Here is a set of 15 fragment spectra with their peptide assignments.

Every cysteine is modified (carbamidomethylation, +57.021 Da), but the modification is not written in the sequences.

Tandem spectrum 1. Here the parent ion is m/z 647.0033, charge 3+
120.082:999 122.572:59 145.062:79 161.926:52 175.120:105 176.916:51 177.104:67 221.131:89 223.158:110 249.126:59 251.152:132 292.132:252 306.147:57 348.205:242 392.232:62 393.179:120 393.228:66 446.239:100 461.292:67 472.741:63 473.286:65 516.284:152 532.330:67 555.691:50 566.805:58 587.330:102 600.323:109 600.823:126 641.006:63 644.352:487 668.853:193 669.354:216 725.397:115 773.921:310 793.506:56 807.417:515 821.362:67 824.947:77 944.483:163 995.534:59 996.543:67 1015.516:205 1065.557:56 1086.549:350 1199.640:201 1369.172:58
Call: SGFTPLHIAAHYGNAGVAR
Probability correct: 99%
Matched intensity: 87%; Cleavages seen: 14 of 18; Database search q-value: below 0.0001; Measured neutral mass: 1937.988 Da
Fragment annotation: immonium F 120.082; y8 807.417; y7 644.352; y11 1086.549; y15²⁺ 773.921; b3 292.132; PLH internal 348.205; y13²⁺ M+1 669.354; y10 1015.516; y12 1199.640; y13²⁺ 668.853; y9 944.483; LH internal 251.152; y12²⁺ M+1 600.823; b4 393.179; y14²⁺ 725.397; LH-CO internal 223.158; y12²⁺ 600.323; y1 175.120; y6 587.330; FT-CO internal 221.131; b2 145.062; b10 M+1 996.543; PLHI internal 461.292; PLHIA internal 532.330; HIAA internal 393.228; y5 473.286; y9²⁺ 472.741; prec-H2O³⁺ 641.006; b10 995.534; FT internal 249.126; b11²⁺ 566.805; GFT internal 306.147

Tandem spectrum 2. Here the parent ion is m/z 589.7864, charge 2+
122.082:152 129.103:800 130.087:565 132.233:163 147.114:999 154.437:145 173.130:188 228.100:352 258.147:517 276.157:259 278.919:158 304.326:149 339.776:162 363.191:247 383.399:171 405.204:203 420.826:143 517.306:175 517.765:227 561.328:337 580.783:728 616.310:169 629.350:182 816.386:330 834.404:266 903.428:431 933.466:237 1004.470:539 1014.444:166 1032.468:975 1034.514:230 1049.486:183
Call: GSTVDREASEK
Probability correct: 99%
Matched intensity: 76%; Cleavages seen: 7 of 10; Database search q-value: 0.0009; Measured neutral mass: 1177.558 Da
Fragment annotation: y1 147.114; b10 1032.468; y1-H2O 129.103; prec-H2O²⁺ 580.783; y1-NH3 130.087; a10 1004.470; y2-H2O 258.147; b9 903.428; b3-H2O 228.100; b8 816.386; y7 834.404; y2 276.157; y3 363.191; y8 933.466; y9 1034.514; y9²⁺ 517.765; b6 616.310; b10-H2O 1014.444

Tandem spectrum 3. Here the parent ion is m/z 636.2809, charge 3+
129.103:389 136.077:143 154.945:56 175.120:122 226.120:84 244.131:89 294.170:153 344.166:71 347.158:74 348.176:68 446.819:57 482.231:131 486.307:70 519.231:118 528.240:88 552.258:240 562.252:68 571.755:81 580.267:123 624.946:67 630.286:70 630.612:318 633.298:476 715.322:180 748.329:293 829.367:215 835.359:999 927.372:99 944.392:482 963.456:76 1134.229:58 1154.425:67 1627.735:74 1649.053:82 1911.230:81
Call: RHEEYNDKSDSQNER
Probability correct: 99%
Matched intensity: 75%; Cleavages seen: 9 of 14; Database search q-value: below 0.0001; Measured neutral mass: 1905.821 Da
Fragment annotation: y7 835.359; b7 944.392; y5 633.298; prec-NH3³⁺ 630.612; y6 748.329; b4 552.258; b6 829.367; b5 715.322; b2 294.170; immonium Y 136.077; y8²⁺ 482.231; b9²⁺ 580.267; y1 175.120; b7-NH3 927.372; DK internal 244.131; b8-NH3²⁺ 528.240; b9-NH3²⁺ 571.755; y8 963.456; prec-H2O³⁺ 630.286

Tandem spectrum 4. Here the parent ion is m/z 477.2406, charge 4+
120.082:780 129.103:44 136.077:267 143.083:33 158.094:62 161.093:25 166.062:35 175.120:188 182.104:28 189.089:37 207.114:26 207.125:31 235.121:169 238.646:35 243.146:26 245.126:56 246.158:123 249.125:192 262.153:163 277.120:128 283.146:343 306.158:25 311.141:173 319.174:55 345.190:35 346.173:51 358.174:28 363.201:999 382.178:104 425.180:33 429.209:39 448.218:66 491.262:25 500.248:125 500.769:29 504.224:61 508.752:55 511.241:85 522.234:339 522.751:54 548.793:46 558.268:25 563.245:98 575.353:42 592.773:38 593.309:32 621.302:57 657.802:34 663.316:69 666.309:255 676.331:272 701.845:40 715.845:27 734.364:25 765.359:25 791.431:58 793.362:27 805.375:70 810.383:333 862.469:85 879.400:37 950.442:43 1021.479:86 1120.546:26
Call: FYAANKDPHATDVITSR
Probability correct: 99%
Matched intensity: 73%; Cleavages seen: 10 of 16; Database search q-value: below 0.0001; Measured neutral mass: 1904.933 Da
Fragment annotation: y3 363.201; immonium F 120.082; a2 283.146; PHATD internal 522.234; b7 810.383; immonium Y 136.077; b12²⁺ 666.309; y1 175.120; b2 311.141; PH internal 235.121; y2 262.153; b3 382.178; y8 862.469; y1-NH3 158.094; y7 791.431; PHATDV internal 621.302; y2-NH3 245.126; b9²⁺ 522.751; y3-NH3 346.173; y10²⁺ 548.793; y5 575.353; ANKD internal 429.209; TS internal 189.089; y4²⁺ 238.646; y3-H2O 345.190; HATD internal 425.180; AA internal 143.083; PH-CO internal 207.125; NKD internal 358.174; y3²⁺ 182.104; b7-NH3 793.362; b13²⁺ 715.845; NK internal 243.146; y9-H2O²⁺ 491.262; TS-CO internal 161.093; PHA internal 306.158; b10²⁺ 558.268

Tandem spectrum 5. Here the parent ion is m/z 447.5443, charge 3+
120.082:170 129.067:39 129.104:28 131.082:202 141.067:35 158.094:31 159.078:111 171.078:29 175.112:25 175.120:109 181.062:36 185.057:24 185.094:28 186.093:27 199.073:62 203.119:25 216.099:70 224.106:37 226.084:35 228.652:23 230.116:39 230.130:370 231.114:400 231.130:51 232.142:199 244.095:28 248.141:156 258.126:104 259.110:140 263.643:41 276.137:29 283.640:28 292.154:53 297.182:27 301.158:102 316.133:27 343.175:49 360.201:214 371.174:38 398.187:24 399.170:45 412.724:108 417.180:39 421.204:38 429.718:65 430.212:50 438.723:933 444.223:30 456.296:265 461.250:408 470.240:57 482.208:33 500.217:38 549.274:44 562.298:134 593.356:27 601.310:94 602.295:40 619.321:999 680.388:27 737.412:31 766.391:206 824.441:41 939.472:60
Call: NESADSGSHPALR
Probability correct: 99%
Matched intensity: 17%; Cleavages seen: 8 of 12; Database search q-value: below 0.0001; Measured neutral mass: 1339.611 Da
Fragment annotation: y4 456.296; y7-H2O²⁺ 360.201; y1 175.120; y8²⁺ 412.724; a2 216.099; y9 939.472; y9²⁺ 470.240; y11²⁺ 549.274; y8 824.441; b2-H2O 226.084; y1-NH3 158.094; y7 737.412; b2 244.095; y5 593.356; y5²⁺ 297.182; y6 680.388; y4²⁺ 228.652

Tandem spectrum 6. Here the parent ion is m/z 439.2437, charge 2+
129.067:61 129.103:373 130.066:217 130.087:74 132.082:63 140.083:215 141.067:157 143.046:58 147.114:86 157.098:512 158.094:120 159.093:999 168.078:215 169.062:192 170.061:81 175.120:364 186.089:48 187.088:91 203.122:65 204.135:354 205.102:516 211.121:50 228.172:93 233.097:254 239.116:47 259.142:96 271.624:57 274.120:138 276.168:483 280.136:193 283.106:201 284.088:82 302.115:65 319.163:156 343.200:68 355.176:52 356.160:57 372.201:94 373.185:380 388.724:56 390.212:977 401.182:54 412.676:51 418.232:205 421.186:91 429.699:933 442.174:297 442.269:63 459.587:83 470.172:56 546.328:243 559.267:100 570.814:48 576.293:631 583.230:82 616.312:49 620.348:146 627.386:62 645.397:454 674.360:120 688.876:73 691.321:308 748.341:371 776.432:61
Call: TMVKVDGK
Probability correct: 99%
Matched intensity: 24%; Cleavages seen: 7 of 7; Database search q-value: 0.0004; Measured neutral mass: 876.473 Da
Fragment annotation: a2 205.102; y6 645.397; y1-H2O 129.103; y2 204.135; b2 233.097; y5 546.328; y4 418.232; y3 319.163; b6 674.360; y1 147.114; y1-NH3 130.087; KVD internal 343.200; VKVD internal 442.269; y6-H2O 627.386; y7 776.432; y7²⁺ 388.724

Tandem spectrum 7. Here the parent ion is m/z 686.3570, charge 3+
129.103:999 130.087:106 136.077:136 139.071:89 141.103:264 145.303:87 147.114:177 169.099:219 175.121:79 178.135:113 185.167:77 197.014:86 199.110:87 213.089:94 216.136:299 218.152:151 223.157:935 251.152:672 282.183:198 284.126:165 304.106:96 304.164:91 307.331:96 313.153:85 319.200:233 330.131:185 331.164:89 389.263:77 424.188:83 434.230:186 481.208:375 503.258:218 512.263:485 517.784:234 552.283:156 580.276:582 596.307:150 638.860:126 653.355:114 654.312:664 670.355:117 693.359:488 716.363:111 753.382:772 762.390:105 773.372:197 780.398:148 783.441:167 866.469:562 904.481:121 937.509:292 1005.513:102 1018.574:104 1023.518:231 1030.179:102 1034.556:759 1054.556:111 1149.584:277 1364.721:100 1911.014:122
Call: HIDDVLSKDPALVGYDTAK
Probability correct: 99%
Matched intensity: 83%; Cleavages seen: 15 of 18; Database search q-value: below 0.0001; Measured neutral mass: 2056.049 Da
Fragment annotation: y1-H2O 129.103; a2 223.157; y7 753.382; y10 1034.556; b2 251.152; y6 654.312; b5 580.276; y8 866.469; b6 693.359; b9²⁺ 512.263; b4 481.208; SK internal 216.136; y9 937.509; y11 1149.584; PA-CO internal 141.103; y10²⁺ 517.784; y3 319.200; b9 1023.518; PA internal 169.099; b9-H2O²⁺ 503.258; PAL internal 282.183; y4 434.230; DDV internal 330.131; y1 147.114; DPA internal 284.126; b10-NH3²⁺ 552.283; y2 218.152; b11²⁺ 596.307; b7 780.398; immonium Y 136.077; y1-NH3 130.087; b7-H2O 762.390; b9-H2O 1005.513; y13 1364.721; DP internal 213.089; SKD internal 331.164; SKD-H2O internal 313.153

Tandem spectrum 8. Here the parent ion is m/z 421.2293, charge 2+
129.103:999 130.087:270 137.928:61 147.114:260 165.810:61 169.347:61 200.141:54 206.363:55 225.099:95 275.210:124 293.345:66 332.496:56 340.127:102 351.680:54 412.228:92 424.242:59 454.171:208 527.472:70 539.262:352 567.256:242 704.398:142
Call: HSDNIKK
Probability correct: 99%
Matched intensity: 83%; Cleavages seen: 6 of 6; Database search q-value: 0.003; Measured neutral mass: 840.444 Da
Fragment annotation: y1-H2O 129.103; a5 539.262; y1-NH3 130.087; y1 147.114; b5 567.256; b4 454.171; y6 704.398; y2 275.210; b3 340.127; b2 225.099; prec-H2O²⁺ 412.228

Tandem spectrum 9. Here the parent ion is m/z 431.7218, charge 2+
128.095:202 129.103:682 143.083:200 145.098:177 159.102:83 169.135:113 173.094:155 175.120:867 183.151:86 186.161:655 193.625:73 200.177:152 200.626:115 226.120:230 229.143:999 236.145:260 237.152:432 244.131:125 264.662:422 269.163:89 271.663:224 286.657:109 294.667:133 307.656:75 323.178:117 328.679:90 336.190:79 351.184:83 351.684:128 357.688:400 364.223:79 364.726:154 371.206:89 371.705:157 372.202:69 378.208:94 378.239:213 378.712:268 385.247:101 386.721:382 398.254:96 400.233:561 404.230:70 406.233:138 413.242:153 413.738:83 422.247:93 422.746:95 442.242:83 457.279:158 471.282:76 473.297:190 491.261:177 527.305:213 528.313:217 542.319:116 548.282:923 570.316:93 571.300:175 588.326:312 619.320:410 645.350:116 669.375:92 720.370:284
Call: AATAGSASAR
Probability correct: 99%
Matched intensity: 24%; Cleavages seen: 6 of 9; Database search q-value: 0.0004; Measured neutral mass: 861.429 Da
Fragment annotation: y6 548.282; y1 175.120; y7 619.320; y8 720.370; b3-H2O 226.120; b2 143.083; y5 491.261; y8-H2O²⁺ 351.684; b3 244.131; y4 404.230

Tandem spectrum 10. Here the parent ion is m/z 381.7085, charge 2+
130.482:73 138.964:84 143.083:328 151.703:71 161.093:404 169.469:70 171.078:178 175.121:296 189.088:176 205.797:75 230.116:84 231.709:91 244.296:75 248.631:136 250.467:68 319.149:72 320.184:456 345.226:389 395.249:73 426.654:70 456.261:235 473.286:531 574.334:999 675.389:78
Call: STTQAVR
Probability correct: 99%
Matched intensity: 66%; Cleavages seen: 5 of 6; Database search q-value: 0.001; Measured neutral mass: 761.402 Da
Fragment annotation: y5 574.334; y4 473.286; a2 161.093; y3 345.226; y1 175.121; y4-NH3 456.261; b2-H2O 171.078; b2 189.088; TQ internal 230.116; y6 675.389

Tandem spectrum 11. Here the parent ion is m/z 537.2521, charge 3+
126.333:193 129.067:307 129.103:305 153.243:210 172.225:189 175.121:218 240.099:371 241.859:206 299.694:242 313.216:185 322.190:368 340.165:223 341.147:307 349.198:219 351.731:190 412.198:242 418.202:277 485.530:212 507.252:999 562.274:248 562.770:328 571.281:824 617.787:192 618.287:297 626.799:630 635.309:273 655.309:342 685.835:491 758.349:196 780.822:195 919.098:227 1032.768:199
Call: [-17.0265]-QQTQQGSGDRHQTR
Probability correct: 90%
Matched intensity: 50%; Cleavages seen: 6 of 13; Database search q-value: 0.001; Measured neutral mass: 1608.734 Da
Fragment annotation: y9²⁺ 507.252; y10²⁺ 571.281; y11-NH3²⁺ 626.799; y12²⁺ 685.835; b2 240.099; y10-NH3²⁺ 562.770; b3 341.147; y11²⁺ 635.309; y10-H2O²⁺ 562.274; y5²⁺ 349.198; y1 175.121

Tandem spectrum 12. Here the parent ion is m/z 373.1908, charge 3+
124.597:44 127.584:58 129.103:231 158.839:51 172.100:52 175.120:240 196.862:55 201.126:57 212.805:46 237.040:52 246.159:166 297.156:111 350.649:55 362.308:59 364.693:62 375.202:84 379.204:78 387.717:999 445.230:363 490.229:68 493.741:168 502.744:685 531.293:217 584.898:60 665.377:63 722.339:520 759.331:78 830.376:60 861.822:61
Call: LDDKRDEAR
Probability correct: 99%
Matched intensity: 62%; Cleavages seen: 7 of 8; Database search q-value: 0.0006; Measured neutral mass: 1116.551 Da
Fragment annotation: y6²⁺ 387.717; y8²⁺ 502.744; y7²⁺ 445.230; y1 175.120; y8-H2O²⁺ 493.741; y2 246.159; y7³⁺ 297.156; y3 375.202; y6-NH3²⁺ 379.204; y4 490.229; a2 201.126

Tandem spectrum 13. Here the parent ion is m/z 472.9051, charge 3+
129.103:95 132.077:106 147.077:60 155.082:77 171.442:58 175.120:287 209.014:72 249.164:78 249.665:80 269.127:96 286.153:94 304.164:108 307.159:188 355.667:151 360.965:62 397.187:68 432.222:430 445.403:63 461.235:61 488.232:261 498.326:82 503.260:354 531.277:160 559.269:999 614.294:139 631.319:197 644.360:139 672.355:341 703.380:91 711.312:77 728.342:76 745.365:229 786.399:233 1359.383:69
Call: ARMEALNQAQER
Probability correct: 99%
Matched intensity: 75%; Cleavages seen: 8 of 11; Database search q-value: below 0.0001; Measured neutral mass: 1415.693 Da
Fragment annotation: b5 559.269; y3 432.222; y4 503.260; b6 672.355; y1 175.120; b4 488.232; b7 786.399; y6 745.365; y5 631.319; y5-H2O²⁺ 307.159; a5 531.277; a6 644.360; y5-NH3 614.294; y2 304.164; y2-H2O 286.153; y6-NH3 728.342

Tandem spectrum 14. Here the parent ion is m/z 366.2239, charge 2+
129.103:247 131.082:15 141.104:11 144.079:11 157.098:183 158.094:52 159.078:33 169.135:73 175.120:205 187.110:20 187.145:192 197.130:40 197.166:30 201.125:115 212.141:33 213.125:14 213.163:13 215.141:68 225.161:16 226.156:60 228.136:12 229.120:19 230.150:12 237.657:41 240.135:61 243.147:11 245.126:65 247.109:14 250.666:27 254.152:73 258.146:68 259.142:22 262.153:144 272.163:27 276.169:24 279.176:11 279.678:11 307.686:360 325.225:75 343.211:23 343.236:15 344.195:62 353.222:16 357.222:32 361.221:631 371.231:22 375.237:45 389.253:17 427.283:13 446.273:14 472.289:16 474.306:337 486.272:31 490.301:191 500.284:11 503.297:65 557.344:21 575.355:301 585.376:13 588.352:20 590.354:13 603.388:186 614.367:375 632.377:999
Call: VGTIVSR
Probability correct: 99%
Matched intensity: 80%; Cleavages seen: 6 of 6; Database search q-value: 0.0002; Measured neutral mass: 730.433 Da
Fragment annotation: y6 632.377; y3 361.221; y6-H2O 614.367; y6-H2O²⁺ 307.686; y4 474.306; y5 575.355; a2 129.103; y1 175.120; TI-CO internal 187.145; b2 157.098; y2 262.153; GTI-H2O internal 254.152; b3 258.146; TI internal 215.141; y2-NH3 245.126; y3-NH3 344.195; b3-H2O 240.135; y1-NH3 158.094; y4²⁺ 237.657; TI-H2O internal 197.130; GT internal 159.078; prec-H2O²⁺ 357.222; GTI internal 272.163; y3-H2O 343.211; b4 371.231; y5-H2O 557.344; VS internal 187.110; b4-H2O 353.222; GT-CO internal 131.082; a4 343.236; IV internal 213.163; a3 230.150; y5-H2O²⁺ 279.176

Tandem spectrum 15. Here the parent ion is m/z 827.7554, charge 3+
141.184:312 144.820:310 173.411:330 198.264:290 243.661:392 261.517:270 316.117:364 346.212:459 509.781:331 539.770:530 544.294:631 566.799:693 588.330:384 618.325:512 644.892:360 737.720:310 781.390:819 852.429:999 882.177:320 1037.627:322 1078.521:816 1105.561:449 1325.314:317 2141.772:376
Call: ASIPPQHKPGLYNPEAYGSGAGAAK
Probability correct: 90%
Matched intensity: 46%; Cleavages seen: 6 of 24; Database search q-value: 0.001; Measured neutral mass: 2480.244 Da
Fragment annotation: y10 852.429; y9 781.390; y12 1078.521; y12²⁺ 539.770; y8 618.325; y4 346.212; y22²⁺ 1105.561; PPQHK internal 588.330

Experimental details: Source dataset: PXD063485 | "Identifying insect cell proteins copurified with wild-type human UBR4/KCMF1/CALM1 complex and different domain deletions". The biological material was derived from Trichoplusia ni. Conditions of this sample: strain: High Five cells; material: purified recombinant human UBR4/KCMF1/CALM1 complex with copurified insect proteins; extract: HisTrap affinity and size-exclusion purification. The sample was digested using trypsin. Instrument and fragmentation method: Orbitrap Exploris 480, HCD.